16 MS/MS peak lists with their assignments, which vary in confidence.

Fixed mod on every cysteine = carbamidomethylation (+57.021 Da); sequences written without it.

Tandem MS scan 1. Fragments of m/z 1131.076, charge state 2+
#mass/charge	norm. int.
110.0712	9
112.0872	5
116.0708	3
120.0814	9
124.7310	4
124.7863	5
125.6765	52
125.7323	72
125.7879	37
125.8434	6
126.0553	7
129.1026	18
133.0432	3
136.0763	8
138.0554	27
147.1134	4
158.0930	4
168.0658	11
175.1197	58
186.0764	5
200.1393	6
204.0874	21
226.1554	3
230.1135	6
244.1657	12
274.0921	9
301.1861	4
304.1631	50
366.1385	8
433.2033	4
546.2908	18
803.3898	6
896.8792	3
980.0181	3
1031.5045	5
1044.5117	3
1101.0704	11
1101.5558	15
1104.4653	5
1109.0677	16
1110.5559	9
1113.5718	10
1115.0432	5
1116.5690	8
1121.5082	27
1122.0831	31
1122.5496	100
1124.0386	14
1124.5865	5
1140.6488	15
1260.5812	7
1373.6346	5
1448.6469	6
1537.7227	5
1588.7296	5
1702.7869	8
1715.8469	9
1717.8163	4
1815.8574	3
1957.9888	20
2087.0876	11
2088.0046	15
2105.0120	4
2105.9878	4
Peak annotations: [(175.12, "y1"), (304.16, "y2"), (433.20, "y3"), (546.29, "y4"), (1121.51, "y9"), (803.39, "y13 2+"), (1031.50, "y17 2+"), (200.14, "b2"), (301.19, "b3"), (1140.65, "b10"), (1715.85, "b15"), (1957.99, "b17"), (158.09, "y1-NH3"), (1104.47, "y9-NH3"), (1260.58, "y10-NH3"), (1373.63, "y11-NH3"), (1588.73, "y13-NH3"), (1702.79, "y14-NH3"), (1815.86, "y15-NH3"), (1122.08, "precursor-H2O 2+"), (1122.55, "precursor-NH3 2+"), (230.11, "int(TQ)"), (112.09, "imm(R-NH3)")]
Leading candidate: AKTQINSQLRPMMSELEER
Estimated probability: 0.90
Competing matches: none close

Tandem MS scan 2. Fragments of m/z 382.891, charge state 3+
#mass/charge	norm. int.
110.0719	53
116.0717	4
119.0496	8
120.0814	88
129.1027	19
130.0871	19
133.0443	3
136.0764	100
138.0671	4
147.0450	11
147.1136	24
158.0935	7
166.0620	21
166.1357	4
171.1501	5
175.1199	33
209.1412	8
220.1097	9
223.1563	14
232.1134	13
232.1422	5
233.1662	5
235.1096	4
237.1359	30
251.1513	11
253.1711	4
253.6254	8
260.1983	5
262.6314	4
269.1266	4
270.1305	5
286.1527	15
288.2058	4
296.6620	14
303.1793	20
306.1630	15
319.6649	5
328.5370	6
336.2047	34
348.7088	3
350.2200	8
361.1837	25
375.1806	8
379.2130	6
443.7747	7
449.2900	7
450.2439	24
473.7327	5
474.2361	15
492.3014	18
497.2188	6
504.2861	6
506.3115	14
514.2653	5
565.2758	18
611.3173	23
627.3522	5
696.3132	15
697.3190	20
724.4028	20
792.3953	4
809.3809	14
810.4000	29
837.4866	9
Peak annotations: [(147.11, "y1"), (260.20, "y2"), (443.77, "y7 2+"), (492.30, "y8 2+"), (328.54, "y8 3+"), (129.10, "y1-H2O"), (130.09, "y1-NH3"), (136.08, "imm(Y)")]
Leading candidate: YPIREDLLK
Estimated probability: 0.70
Competing matches: none close

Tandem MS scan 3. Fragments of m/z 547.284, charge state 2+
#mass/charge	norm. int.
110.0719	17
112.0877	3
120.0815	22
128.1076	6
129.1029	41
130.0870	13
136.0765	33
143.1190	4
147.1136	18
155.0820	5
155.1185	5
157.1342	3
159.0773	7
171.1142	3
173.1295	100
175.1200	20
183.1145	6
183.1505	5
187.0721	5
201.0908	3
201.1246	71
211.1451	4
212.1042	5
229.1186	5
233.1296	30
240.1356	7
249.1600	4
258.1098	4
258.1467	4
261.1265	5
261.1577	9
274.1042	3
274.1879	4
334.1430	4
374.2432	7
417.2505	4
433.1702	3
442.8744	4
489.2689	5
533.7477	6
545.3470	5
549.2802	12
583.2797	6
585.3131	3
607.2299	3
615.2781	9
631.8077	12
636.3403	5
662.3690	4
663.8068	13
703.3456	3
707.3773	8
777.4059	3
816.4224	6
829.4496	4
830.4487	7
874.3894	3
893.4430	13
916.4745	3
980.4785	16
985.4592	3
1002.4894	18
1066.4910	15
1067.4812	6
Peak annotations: [(147.11, "y1"), (261.16, "y2"), (374.24, "y3"), (489.27, "y4"), (636.34, "y5"), (707.38, "y6"), (893.44, "y8"), (980.48, "y9"), (201.12, "b2"), (258.15, "b3"), (129.10, "y1-H2O"), (130.09, "y1-NH3"), (183.11, "b2-H2O"), (240.14, "b3-H2O"), (173.13, "a2"), (159.08, "int(GE-CO)"), (187.07, "int(GE)"), (229.12, "int(DI)"), (258.11, "int(GEA)"), (274.10, "int(SGE)"), (334.14, "int(AFD)"), (120.08, "imm(F)")]
Leading candidate: LSGEAFDINK
Estimated probability: 0.99
Competing matches: none close

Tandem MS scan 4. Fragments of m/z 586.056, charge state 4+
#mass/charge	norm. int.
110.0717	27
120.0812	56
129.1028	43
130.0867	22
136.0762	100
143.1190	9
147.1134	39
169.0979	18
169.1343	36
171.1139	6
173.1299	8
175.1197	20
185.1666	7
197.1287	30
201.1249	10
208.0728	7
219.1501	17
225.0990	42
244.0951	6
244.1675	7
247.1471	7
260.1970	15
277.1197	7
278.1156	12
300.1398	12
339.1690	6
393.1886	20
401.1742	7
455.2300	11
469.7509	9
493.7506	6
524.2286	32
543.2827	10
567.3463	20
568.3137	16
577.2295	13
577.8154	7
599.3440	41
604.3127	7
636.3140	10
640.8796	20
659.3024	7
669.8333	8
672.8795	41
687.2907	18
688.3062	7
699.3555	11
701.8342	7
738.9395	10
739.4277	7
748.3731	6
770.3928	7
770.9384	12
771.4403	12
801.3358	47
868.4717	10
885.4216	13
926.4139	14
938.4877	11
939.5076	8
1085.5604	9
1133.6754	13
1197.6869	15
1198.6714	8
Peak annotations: [(147.11, "y1"), (260.20, "y2"), (1197.69, "y10"), (599.34, "y10 2+"), (672.88, "y11 2+"), (770.94, "y13 2+"), (225.10, "b2"), (393.19, "b4"), (524.23, "b5"), (687.29, "b6"), (801.34, "b7"), (401.17, "b7 2+"), (129.10, "y1-H2O"), (130.09, "y1-NH3"), (1133.68, "y10-CH4SO"), (567.35, "y10-CH4SO 2+"), (640.88, "y11-CH4SO 2+"), (738.94, "y13-CH4SO 2+"), (659.30, "a6"), (169.10, "int(PA)"), (169.13, "int(PV-CO)"), (197.13, "int(PV)"), (219.15, "int(VF-CO)"), (247.15, "int(VF)"), (278.12, "int(YN)"), (300.14, "int(PAM)"), (110.07, "imm(H)"), (120.08, "imm(F)"), (136.08, "imm(Y)"), (771.44, "y13 2+ M+1")]
Leading candidate: SHPAMYNPVFPM[Oxidation]NNRPIVIK
Estimated probability: 0.90
Competing matches: none close

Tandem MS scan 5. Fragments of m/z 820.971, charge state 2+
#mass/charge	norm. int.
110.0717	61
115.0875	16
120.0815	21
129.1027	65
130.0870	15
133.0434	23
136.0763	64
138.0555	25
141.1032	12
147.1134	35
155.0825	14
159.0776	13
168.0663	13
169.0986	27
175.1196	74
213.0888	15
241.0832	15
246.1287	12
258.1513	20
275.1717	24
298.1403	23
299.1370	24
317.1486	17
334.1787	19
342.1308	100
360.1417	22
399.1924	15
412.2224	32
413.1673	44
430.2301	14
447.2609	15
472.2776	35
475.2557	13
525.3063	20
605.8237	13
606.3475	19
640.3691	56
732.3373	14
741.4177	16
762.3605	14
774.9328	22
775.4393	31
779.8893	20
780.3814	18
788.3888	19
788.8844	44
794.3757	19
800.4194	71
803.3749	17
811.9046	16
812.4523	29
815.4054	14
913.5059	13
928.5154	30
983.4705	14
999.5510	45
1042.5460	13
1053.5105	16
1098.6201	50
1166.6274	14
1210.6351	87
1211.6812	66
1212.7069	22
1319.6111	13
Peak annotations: [(147.11, "y1"), (275.17, "y2"), (475.26, "y4"), (800.42, "y7"), (928.52, "y8"), (999.55, "y9"), (1098.62, "y10"), (1211.68, "y11"), (606.35, "y11 2+"), (159.08, "b2"), (317.15, "b4"), (430.23, "b5"), (129.10, "y1-H2O"), (130.09, "y1-NH3"), (299.14, "b4-H2O"), (412.22, "b5-H2O"), (525.31, "b6-H2O"), (812.45, "precursor-NH3 2+")]
Leading candidate: GTGTIIVAKPLDAEQK
Estimated probability: 0.99
Competing matches: none close

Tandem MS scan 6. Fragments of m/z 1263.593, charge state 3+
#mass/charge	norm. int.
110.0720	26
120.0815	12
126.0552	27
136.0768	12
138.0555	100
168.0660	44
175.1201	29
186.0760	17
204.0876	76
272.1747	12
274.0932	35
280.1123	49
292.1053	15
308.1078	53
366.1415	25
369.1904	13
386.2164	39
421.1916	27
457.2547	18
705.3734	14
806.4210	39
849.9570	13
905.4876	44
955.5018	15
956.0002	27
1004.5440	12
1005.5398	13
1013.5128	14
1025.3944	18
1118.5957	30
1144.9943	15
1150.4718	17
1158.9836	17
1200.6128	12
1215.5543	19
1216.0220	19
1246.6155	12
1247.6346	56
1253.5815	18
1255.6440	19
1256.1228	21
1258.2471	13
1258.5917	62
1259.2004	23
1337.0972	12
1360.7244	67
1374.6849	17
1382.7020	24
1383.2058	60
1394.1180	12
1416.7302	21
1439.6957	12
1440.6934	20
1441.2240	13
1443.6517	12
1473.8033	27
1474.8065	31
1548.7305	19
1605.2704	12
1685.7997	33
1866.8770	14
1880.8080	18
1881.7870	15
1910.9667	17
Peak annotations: [(175.12, "y1"), (386.22, "y3"), (457.25, "y4"), (705.37, "y6"), (806.42, "y7"), (905.49, "y8"), (1004.54, "y9"), (1118.60, "y10"), (1247.63, "y11"), (1360.72, "y12"), (1473.80, "y13"), (955.50, "y17 2+"), (1382.70, "y24 2+"), (308.11, "b2"), (421.19, "b3"), (1025.39, "b8"), (369.19, "y3-NH3"), (280.11, "a2"), (110.07, "imm(H)"), (120.08, "imm(F)"), (136.08, "imm(Y)"), (956.00, "y17 2+ M+1"), (1005.54, "y9 M+1"), (1383.21, "y24 2+ M+1"), (1474.81, "y13 M+1")]
Leading candidate: CFICNSQDPYHETLNPDSHLIENVVTTFAPNR
Estimated probability: 0.90
Competing matches: none close

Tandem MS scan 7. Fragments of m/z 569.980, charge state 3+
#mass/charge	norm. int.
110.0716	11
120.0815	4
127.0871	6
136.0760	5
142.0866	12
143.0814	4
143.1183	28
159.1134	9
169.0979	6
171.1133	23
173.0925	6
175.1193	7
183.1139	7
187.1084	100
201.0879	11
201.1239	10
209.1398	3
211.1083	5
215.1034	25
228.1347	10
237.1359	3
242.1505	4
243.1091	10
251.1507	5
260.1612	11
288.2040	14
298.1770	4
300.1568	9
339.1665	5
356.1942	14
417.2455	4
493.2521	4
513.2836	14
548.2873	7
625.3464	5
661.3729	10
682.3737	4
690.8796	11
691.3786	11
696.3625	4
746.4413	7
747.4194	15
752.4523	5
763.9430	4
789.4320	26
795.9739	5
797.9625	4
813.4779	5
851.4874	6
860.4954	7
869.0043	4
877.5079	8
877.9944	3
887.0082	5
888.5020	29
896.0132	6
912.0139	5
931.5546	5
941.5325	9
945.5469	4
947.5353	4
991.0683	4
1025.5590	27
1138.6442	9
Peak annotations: [(175.12, "y1"), (288.20, "y2"), (417.25, "y3"), (548.29, "y4"), (661.37, "y5"), (789.43, "y6"), (888.50, "y7"), (1025.56, "y8"), (513.28, "y8 2+"), (1138.64, "y9"), (690.88, "y11 2+"), (747.42, "y12 2+"), (215.10, "b2"), (625.35, "y10-NH3 2+"), (187.11, "a2"), (209.14, "int(HV-CO)"), (228.13, "int(LN)"), (237.14, "int(HV)"), (242.15, "int(QL)"), (243.11, "int(NQ)"), (251.15, "int(LH)"), (356.19, "int(LNQ)"), (493.25, "int(NQLH)"), (110.07, "imm(H)"), (691.38, "y11 2+ M+1")]
Leading candidate: DVLNQLHVQLMELR
Estimated probability: 0.99
Competing matches: none close

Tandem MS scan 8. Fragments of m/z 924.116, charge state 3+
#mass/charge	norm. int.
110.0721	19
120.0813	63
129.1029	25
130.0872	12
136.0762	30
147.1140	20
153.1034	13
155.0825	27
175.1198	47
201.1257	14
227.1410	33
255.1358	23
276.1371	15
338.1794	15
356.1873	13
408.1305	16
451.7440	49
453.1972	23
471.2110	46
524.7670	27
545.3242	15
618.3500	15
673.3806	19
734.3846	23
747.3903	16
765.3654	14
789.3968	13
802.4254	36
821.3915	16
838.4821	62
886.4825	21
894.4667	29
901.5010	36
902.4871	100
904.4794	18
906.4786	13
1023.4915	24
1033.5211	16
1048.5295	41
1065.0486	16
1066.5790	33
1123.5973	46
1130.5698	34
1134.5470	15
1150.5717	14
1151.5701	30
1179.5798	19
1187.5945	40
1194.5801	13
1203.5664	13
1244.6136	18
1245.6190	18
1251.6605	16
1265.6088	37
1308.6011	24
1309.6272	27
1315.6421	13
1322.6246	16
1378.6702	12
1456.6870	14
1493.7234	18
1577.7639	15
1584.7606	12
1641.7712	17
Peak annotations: [(175.12, "y1"), (734.38, "y6"), (902.49, "y8"), (451.74, "y8 2+"), (1033.52, "y9"), (1130.57, "y10"), (1187.59, "y11"), (1315.64, "y12"), (545.32, "b4"), (673.38, "b5"), (802.43, "b6"), (901.50, "b7"), (1048.53, "b8"), (524.77, "b8 2+"), (1179.58, "b9"), (1308.60, "b10"), (838.48, "y8-CH4SO"), (1066.58, "y10-CH4SO"), (1123.60, "y11-CH4SO"), (1251.66, "y12-CH4SO"), (1244.61, "b10-CH4SO"), (1151.57, "a9"), (408.13, "int(M[Oxidation]ME)"), (120.08, "imm(F)"), (1245.62, "b10-CH4SO M+1")]
Leading candidate: RFQLQEVM[Oxidation]MEFQGPMPAGM[Oxidation]LIER
Estimated probability: 0.99
Competing matches: none close

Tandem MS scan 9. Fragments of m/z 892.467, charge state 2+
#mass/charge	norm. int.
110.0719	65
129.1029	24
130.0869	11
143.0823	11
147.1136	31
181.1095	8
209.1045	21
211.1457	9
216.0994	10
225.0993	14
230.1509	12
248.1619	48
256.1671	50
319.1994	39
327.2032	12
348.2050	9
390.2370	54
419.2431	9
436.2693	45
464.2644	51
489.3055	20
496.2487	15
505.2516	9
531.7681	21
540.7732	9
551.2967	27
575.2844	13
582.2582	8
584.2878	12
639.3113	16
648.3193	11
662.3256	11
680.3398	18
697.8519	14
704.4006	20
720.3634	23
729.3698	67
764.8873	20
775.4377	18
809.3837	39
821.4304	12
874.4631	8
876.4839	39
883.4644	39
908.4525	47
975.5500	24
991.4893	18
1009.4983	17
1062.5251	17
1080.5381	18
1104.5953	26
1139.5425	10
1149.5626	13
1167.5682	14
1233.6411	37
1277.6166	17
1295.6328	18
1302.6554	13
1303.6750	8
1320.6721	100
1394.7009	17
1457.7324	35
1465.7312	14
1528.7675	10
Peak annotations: [(147.11, "y1"), (248.16, "y2"), (319.20, "y3"), (390.24, "y4"), (489.31, "y5"), (704.40, "y7"), (775.44, "y8"), (876.48, "y9"), (975.55, "y10"), (1104.60, "y11"), (1233.64, "y12"), (1320.67, "y13"), (1457.73, "y14"), (729.37, "y14 2+"), (1528.77, "y15"), (764.89, "y15 2+"), (821.43, "y16 2+"), (143.08, "b2"), (256.17, "b3"), (327.20, "b4"), (464.26, "b5"), (551.30, "b6"), (680.34, "b7"), (809.38, "b8"), (908.45, "b9"), (1009.50, "b10"), (505.25, "b10 2+"), (1080.54, "b11"), (540.77, "b11 2+"), (1167.57, "b12"), (584.29, "b12 2+"), (1295.63, "b13"), (648.32, "b13 2+"), (1394.70, "b14"), (697.85, "b14 2+"), (1465.73, "b15"), (129.10, "y1-H2O"), (130.09, "y1-NH3"), (230.15, "y2-H2O"), (1302.66, "y13-H2O"), (720.36, "y14-H2O 2+"), (662.33, "b7-H2O"), (991.49, "b10-H2O"), (496.25, "b10-H2O 2+"), (1062.53, "b11-H2O"), (531.77, "b11-H2O 2+"), (1149.56, "b12-H2O"), (575.28, "b12-H2O 2+"), (1277.62, "b13-H2O"), (639.31, "b13-H2O 2+"), (436.27, "a5"), (883.46, "precursor-H2O 2+"), (181.11, "int(AH-CO)"), (209.10, "int(AH)"), (216.10, "int(SQ)"), (225.10, "int(HS)"), (110.07, "imm(H)")]
Leading candidate: AALAHSEEVTASQVAATK
Estimated probability: 0.99
Competing matches: none close

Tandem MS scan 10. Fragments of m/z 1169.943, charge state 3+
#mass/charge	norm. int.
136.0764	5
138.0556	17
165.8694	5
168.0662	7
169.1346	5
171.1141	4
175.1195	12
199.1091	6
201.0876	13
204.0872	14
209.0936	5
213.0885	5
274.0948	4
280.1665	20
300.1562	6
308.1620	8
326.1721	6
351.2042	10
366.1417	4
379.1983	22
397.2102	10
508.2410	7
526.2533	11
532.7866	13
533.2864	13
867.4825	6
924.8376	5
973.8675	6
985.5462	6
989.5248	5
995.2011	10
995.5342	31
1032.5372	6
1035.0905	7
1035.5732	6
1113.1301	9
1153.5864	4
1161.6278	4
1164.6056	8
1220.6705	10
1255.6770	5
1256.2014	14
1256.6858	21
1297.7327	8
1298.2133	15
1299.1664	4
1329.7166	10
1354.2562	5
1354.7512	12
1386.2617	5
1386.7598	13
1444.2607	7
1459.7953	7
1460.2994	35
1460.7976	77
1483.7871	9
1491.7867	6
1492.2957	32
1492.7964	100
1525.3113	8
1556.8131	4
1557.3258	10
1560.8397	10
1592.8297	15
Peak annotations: [(175.12, "y1"), (532.79, "y9 2+"), (1255.68, "y23 2+"), (1491.79, "y27 2+"), (326.17, "b3"), (397.21, "b4"), (526.25, "b5"), (1386.76, "y12-H2O"), (1459.80, "y27-CH4SO 2+"), (209.09, "b2-H2O"), (308.16, "b3-H2O"), (379.20, "b4-H2O"), (508.24, "b5-H2O"), (199.11, "a2"), (533.29, "y9 2+ M+1")]
Leading candidate: EPVAEPDIM[Oxidation]ATNGVVHVITNVLQPPANRPQER
Estimated probability: 0.60
Competing matches: none close

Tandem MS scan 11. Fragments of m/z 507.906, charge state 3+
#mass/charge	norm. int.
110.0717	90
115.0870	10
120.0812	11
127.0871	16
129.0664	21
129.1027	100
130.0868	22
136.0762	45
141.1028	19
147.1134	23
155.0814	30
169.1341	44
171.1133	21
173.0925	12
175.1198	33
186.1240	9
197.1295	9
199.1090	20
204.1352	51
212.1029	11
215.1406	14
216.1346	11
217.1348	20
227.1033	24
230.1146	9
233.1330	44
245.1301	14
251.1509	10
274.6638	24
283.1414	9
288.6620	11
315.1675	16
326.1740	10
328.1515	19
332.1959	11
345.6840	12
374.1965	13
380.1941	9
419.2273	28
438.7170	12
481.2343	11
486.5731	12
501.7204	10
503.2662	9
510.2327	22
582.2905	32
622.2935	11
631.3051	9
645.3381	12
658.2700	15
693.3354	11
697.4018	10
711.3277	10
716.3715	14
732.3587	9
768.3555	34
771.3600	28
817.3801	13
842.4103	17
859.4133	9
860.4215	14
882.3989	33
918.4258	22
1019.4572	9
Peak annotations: [(147.11, "y1"), (204.14, "y2"), (332.20, "y3"), (419.23, "y4"), (582.29, "y5"), (711.33, "y6"), (768.36, "y7"), (882.40, "y8"), (1019.46, "y9"), (510.23, "y9 2+"), (129.10, "y1-H2O"), (130.09, "y1-NH3"), (186.12, "y2-H2O"), (315.17, "y3-NH3"), (501.72, "y9-NH3 2+"), (197.13, "b2-CH4SO"), (326.17, "b3-CH4SO"), (233.13, "a2"), (486.57, "precursor-CH4SO 3+"), (380.19, "int(ELH)"), (110.07, "imm(H)"), (136.08, "imm(Y)")]
Leading candidate: M[Oxidation]IELHNGEYSQGK
Estimated probability: 0.99
Competing matches: none close

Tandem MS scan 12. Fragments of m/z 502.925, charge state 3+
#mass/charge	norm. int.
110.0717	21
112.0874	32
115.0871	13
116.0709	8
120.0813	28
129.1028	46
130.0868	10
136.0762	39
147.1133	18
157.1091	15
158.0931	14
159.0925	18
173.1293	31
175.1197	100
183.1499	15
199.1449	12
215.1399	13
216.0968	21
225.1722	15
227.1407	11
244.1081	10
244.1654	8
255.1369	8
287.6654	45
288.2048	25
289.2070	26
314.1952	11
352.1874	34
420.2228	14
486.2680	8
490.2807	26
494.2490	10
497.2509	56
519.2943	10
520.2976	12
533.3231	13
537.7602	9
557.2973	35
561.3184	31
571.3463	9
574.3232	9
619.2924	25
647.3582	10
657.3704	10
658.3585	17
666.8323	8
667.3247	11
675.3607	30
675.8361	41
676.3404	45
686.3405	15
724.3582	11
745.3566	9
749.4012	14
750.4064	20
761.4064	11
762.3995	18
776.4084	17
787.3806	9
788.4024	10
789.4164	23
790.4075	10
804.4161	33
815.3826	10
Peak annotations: [(175.12, "y1"), (574.32, "y4"), (287.67, "y4 2+"), (352.19, "y5 2+"), (537.76, "y9 2+"), (619.29, "y10 2+"), (675.84, "y11 2+"), (490.28, "b4"), (561.32, "b5"), (675.36, "b6"), (666.83, "b11 2+"), (157.11, "y1-H2O"), (158.09, "y1-NH3"), (314.20, "y2-NH3"), (557.30, "y4-NH3"), (686.34, "y5-NH3"), (815.38, "y6-NH3"), (667.32, "y11-NH3 2+"), (787.38, "b7-NH3"), (533.32, "a5"), (497.25, "precursor-NH3 3+"), (244.11, "int(GW)"), (112.09, "imm(R-NH3)"), (136.08, "imm(Y)"), (159.09, "imm(W)"), (676.34, "y11 2+ M+1")]
Leading candidate: RLYGANEEGWRR
Estimated probability: 0.99
Competing matches: none close

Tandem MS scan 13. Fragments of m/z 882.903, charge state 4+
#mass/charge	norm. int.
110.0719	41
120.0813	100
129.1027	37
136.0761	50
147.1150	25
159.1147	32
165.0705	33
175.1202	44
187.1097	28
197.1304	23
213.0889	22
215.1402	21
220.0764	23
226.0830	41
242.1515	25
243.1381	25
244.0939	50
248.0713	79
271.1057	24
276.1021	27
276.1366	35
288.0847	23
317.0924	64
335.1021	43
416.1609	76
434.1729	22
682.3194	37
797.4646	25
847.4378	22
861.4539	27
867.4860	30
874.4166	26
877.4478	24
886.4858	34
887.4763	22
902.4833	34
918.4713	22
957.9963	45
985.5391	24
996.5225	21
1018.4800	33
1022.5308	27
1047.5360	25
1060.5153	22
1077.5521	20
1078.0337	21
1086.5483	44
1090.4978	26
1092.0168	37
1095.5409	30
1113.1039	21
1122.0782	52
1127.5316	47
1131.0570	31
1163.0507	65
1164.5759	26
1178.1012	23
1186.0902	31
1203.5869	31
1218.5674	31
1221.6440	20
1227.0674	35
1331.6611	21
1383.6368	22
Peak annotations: [(147.12, "y1"), (682.32, "y6"), (1383.64, "y12"), (1018.48, "y18 2+"), (1092.02, "y19 2+"), (1127.53, "y20 2+"), (1163.05, "y21 2+"), (1227.07, "y22 2+"), (248.07, "b2"), (335.10, "b3"), (434.17, "b4"), (129.10, "y1-H2O"), (1131.06, "y21-CH4SO 2+"), (1218.57, "y22-NH3 2+"), (317.09, "b3-H2O"), (416.16, "b4-H2O"), (220.08, "a2"), (288.08, "int(DDG)"), (110.07, "imm(H)"), (120.08, "imm(F)")]
Leading candidate: SCSVIEDDGLQAAFTTAHELGHVFNM[Oxidation]PHDDAK
Estimated probability: 0.90
Competing matches: none close

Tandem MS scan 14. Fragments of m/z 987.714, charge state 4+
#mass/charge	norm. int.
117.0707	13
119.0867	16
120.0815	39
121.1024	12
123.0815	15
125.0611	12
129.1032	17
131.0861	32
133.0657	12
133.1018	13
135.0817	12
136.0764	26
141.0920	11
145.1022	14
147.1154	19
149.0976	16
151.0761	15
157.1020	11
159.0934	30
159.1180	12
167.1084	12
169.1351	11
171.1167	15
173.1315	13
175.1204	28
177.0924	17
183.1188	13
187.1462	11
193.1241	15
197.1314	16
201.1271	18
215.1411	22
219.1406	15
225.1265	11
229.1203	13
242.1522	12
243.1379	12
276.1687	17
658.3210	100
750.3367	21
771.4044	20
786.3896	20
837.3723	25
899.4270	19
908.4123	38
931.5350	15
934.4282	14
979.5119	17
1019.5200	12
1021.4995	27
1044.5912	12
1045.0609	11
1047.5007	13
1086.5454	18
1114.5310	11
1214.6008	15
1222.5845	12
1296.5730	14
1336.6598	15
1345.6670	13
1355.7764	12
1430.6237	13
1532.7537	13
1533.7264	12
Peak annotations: [(175.12, "y1"), (658.32, "y5"), (771.40, "y6"), (1086.55, "y9"), (1214.60, "y10"), (1345.67, "y11"), (934.43, "b8"), (1047.50, "b9"), (120.08, "imm(F)"), (159.09, "imm(W)")]
Leading candidate: AFEETQIDIPGGGSHGGSTM[Oxidation]SLWEVMQSDLIPEEQR
Estimated probability: 0.50
Competing matches: AFEETQIDIPGGGSHGGSTMSLWEVM[Oxidation]QSDLIPEEQR (0.10)

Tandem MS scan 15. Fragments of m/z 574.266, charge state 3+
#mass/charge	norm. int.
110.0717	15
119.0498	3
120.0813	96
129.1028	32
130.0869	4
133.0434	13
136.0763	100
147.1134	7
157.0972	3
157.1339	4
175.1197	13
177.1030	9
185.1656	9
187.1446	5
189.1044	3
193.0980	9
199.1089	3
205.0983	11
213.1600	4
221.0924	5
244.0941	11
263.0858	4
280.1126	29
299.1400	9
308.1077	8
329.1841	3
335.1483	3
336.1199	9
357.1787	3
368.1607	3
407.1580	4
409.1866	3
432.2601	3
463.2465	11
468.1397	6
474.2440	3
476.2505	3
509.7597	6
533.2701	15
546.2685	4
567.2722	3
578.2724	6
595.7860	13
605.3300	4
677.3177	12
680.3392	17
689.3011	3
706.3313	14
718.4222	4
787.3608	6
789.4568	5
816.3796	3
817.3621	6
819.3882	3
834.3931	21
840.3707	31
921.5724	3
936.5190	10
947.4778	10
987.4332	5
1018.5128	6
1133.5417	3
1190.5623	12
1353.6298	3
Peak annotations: [(147.11, "y1"), (463.25, "y3"), (578.27, "y4"), (706.33, "y5"), (834.39, "y6"), (947.48, "y7"), (474.24, "y7 2+"), (1018.51, "y8"), (509.76, "y8 2+"), (1133.54, "y9"), (567.27, "y9 2+"), (1190.56, "y10"), (595.79, "y10 2+"), (1353.63, "y11"), (677.32, "y11 2+"), (787.36, "y13 2+"), (205.10, "b2"), (368.16, "b3"), (129.10, "y1-H2O"), (130.09, "y1-NH3"), (689.30, "y5-NH3"), (816.38, "y6-H2O"), (817.36, "y6-NH3"), (409.19, "y6-NH3 2+"), (177.10, "a2"), (193.10, "int(GY-CO)"), (221.09, "int(GY)"), (244.09, "int(QD)"), (336.12, "int(YGD)"), (357.18, "int(GDAL)"), (407.16, "int(YGDA)"), (120.08, "imm(F)"), (133.04, "imm(C(cam))"), (136.08, "imm(Y)")]
Leading candidate: FGYYGDALQQDCRK
Estimated probability: 0.99
Competing matches: none close

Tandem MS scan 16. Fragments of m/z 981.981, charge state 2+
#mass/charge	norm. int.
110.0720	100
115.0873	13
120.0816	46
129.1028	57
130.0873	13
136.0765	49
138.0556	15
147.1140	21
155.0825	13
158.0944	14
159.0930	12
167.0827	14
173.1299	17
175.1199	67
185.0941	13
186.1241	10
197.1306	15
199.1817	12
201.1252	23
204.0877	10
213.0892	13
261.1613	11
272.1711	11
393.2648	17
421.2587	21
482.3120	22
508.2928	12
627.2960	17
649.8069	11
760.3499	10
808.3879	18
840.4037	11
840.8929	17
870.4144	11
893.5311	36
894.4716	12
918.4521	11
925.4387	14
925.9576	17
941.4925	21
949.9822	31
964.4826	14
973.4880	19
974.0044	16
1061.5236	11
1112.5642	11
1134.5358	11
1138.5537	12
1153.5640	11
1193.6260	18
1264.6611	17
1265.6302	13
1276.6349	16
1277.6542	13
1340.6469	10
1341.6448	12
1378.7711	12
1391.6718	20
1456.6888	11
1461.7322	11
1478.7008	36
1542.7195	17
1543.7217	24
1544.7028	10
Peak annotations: [(175.12, "y1"), (627.30, "y9 2+"), (1340.65, "y10"), (925.44, "y15 2+"), (421.26, "b4"), (508.29, "b5"), (1542.72, "b13"), (158.09, "y1-NH3"), (1276.63, "y10-CH4SO"), (1391.67, "y11-CH4SO"), (1478.70, "y12-CH4SO"), (393.26, "a4"), (949.98, "precursor-CH4SO 2+"), (110.07, "imm(H)"), (120.08, "imm(F)"), (159.09, "imm(W)"), (1341.64, "y10 M+1"), (1543.72, "b13 M+1")]
Leading candidate: IGLHSDSQEELWM[Oxidation]FVR
Estimated probability: 0.90
Competing matches: none close

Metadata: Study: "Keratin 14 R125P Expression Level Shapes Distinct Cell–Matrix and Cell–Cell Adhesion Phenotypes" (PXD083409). Organism(s): Homo sapiens. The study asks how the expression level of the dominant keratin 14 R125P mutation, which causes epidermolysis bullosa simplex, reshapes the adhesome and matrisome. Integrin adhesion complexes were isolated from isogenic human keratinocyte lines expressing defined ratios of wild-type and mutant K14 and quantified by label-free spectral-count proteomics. Protease: trypsin. Tandem mass spectra were obtained on Q Exactive HF.